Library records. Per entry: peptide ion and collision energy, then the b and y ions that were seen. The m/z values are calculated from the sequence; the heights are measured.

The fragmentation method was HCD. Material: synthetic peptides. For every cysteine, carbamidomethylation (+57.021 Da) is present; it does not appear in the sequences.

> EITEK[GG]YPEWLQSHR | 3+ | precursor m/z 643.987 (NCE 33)
```text
- mass: 175.12 h: 15 id: y1
- mass: 243.13 h: 14 id: b2
- mass: 264.14 h: 2 id: y4^2+
- mass: 312.18 h: 6 id: y2
- mass: 320.68 h: 5 id: y5^2+
- mass: 344.18 h: 1 id: b3
- mass: 399.21 h: 30 id: y3
- mass: 413.72 h: 8 id: y6^2+
- mass: 473.22 h: 21 id: b4
- mass: 478.24 h: 2 id: y7^2+
- mass: 526.77 h: 29 id: y8^2+
- mass: 527.27 h: 74 id: y4
- mass: 608.30 h: 22 id: y9^2+
- mass: 640.35 h: 51 id: y5
- mass: 715.36 h: 2 id: b5
- mass: 729.37 h: 13 id: y10^2+
- mass: 793.89 h: 3 id: y11^2+
- mass: 826.43 h: 45 id: y6
- mass: 878.43 h: 3 id: b6
- mass: 955.47 h: 19 id: y7
- mass: 1052.53 h: 100 id: y8
- mass: 1104.52 h: 2 id: b8
- mass: 1215.59 h: 23 id: y9
- mass: 1457.73 h: 2 id: y10
```

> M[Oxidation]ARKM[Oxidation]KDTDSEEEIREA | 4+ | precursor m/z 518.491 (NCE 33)
```text
- mass: 219.10 h: 1 id: y2
- mass: 244.65 h: 4 id: y4^2+
- mass: 370.51 h: 5 id: b9^3+
- mass: 373.69 h: 1 id: y6^2+
- mass: 375.20 h: 57 id: y3
- mass: 389.71 h: 2 id: b6^2+
- mass: 399.52 h: 6 id: b10^3+
- mass: 438.21 h: 2 id: y7^2+
- mass: 442.53 h: 8 id: b11^3+
- mass: 447.22 h: 3 id: b7^2+
- mass: 485.55 h: 7 id: b12^3+
- mass: 488.28 h: 100 id: y4
- mass: 497.74 h: 6 id: b8^2+
- mass: 503.28 h: 2 id: b4
- mass: 555.26 h: 27 id: b9^2+
- mass: 589.76 h: 17 id: y10^2+
- mass: 598.77 h: 36 id: b10^2+
- mass: 617.33 h: 89 id: y5
- mass: 650.31 h: 2 id: b5
- mass: 661.30 h: 1 id: b16^3+
- mass: 663.29 h: 48 id: b11^2+
- mass: 727.82 h: 21 id: b12^2+
- mass: 746.37 h: 52 id: y6
- mass: 792.34 h: 9 id: b13^2+
- mass: 875.41 h: 3 id: y7
- mass: 962.44 h: 1 id: y8
```

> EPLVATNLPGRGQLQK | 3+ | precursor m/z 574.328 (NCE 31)
```text
- mass: 147.11 h: 5 id: y1
- mass: 227.10 h: 1 id: b2
- mass: 275.17 h: 3 id: y2
- mass: 388.26 h: 2 id: y3
- mass: 442.26 h: 12 id: y8^2+
- mass: 498.80 h: 5 id: y9^2+
- mass: 555.82 h: 9 id: y10^2+
- mass: 574.82 h: 4 id: b11^2+
- mass: 606.35 h: 36 id: y11^2+
- mass: 641.86 h: 100 id: y12^2+
- mass: 691.40 h: 26 id: y13^2+
- mass: 747.94 h: 13 id: y14^2+
- mass: 786.46 h: 1 id: y7
- mass: 883.51 h: 30 id: y8
- mass: 996.59 h: 2 id: y9
- mass: 1110.64 h: 2 id: y10
```

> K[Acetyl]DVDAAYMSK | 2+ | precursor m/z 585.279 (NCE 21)
```text
- mass: 147.11 h: 9 id: y1
- mass: 234.14 h: 36 id: y2
- mass: 286.14 h: 98 id: b2
- mass: 365.19 h: 36 id: y3
- mass: 385.21 h: 53 id: b3
- mass: 500.24 h: 24 id: b4
- mass: 528.25 h: 30 id: y4
- mass: 571.27 h: 12 id: b5
- mass: 599.29 h: 30 id: y5
- mass: 642.31 h: 13 id: b6
- mass: 670.32 h: 37 id: y6
- mass: 785.35 h: 88 id: y7
- mass: 805.37 h: 16 id: b7
- mass: 884.42 h: 100 id: y8
- mass: 936.41 h: 10 id: b8
- mass: 999.45 h: 40 id: y9
- mass: 1023.45 h: 3 id: b9
```

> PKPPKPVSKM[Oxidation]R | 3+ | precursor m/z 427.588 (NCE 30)
```text
- mass: 175.12 h: 1 id: y1
- mass: 226.15 h: 27 id: b2
- mass: 274.68 h: 1 id: b5^2+
- mass: 323.21 h: 11 id: b3
- mass: 367.20 h: 9 id: y6^2+
- mass: 431.25 h: 4 id: y7^2+
- mass: 479.78 h: 13 id: y8^2+
- mass: 528.31 h: 100 id: y9^2+
- mass: 537.28 h: 4 id: y4
- mass: 592.35 h: 2 id: y10^2+
- mass: 636.35 h: 2 id: y5
- mass: 733.40 h: 16 id: y6
- mass: 861.50 h: 2 id: y7
- mass: 958.55 h: 2 id: y8
```

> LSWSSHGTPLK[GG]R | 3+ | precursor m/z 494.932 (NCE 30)
```text
- mass: 175.12 h: 5 id: y1
- mass: 201.12 h: 16 id: b2
- mass: 314.20 h: 8 id: y4^2+
- mass: 417.26 h: 3 id: y2
- mass: 461.76 h: 19 id: y7^2+
- mass: 505.28 h: 14 id: y8^2+
- mass: 530.34 h: 2 id: y3
- mass: 548.80 h: 31 id: y9^2+
- mass: 627.39 h: 30 id: y4
- mass: 641.84 h: 65 id: y10^2+
- mass: 685.35 h: 100 id: y11^2+
- mass: 728.44 h: 7 id: y5
- mass: 785.46 h: 25 id: y6
- mass: 856.39 h: 1 id: b8
- mass: 922.52 h: 5 id: y7
- mass: 1009.55 h: 3 id: y8
- mass: 1096.59 h: 3 id: y9
```